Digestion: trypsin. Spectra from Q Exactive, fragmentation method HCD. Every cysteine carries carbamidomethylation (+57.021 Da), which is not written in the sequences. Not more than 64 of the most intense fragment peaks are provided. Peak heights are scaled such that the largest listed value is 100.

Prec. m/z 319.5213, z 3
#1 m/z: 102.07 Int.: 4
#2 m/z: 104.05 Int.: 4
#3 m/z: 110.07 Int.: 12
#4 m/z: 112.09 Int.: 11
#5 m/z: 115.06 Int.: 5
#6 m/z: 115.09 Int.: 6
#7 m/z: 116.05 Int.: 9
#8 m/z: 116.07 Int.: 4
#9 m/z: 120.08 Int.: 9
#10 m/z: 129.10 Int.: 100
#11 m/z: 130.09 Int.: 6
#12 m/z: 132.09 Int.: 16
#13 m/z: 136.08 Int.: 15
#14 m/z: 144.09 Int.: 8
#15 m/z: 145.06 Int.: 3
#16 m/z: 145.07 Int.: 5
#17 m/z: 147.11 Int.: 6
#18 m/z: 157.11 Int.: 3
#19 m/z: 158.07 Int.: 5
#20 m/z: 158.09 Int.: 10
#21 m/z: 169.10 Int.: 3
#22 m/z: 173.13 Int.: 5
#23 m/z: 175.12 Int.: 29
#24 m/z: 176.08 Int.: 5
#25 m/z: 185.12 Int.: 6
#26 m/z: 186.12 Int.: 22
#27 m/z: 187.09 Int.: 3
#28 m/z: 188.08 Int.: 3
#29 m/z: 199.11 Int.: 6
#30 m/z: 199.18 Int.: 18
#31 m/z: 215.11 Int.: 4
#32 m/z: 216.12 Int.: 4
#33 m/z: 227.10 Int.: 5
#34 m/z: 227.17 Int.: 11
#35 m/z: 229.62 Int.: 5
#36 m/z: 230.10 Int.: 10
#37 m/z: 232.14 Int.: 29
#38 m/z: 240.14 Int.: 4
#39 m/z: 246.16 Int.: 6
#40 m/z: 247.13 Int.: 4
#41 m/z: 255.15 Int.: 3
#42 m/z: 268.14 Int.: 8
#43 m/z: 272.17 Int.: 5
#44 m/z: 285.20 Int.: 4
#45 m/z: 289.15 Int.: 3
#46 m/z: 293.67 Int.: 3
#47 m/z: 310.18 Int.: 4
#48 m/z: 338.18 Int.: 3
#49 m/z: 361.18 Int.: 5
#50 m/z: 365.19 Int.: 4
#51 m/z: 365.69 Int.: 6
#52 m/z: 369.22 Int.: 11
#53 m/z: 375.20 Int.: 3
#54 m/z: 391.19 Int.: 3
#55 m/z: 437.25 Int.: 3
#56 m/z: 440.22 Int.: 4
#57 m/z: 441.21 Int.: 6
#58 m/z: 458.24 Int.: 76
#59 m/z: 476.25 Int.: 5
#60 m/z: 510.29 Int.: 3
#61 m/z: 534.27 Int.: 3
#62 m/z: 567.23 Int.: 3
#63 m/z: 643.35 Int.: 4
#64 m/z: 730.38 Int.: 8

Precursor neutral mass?
955.542 Da, obtained as 3 × (m/z − 1.00728).

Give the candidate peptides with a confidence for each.
1) SILGKPADR (99%)

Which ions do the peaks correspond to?
112.09 (R-NH3 immonium), 157.11 (y1-H2O), 158.09 (y1-NH3), 173.13 (a2), 175.12 (y1), 229.62 (y4++), 293.67 (y5++), 361.18 (y3), 440.22 (y4-H2O), 441.21 (y4-NH3), 458.24 (y4), 643.35 (y6)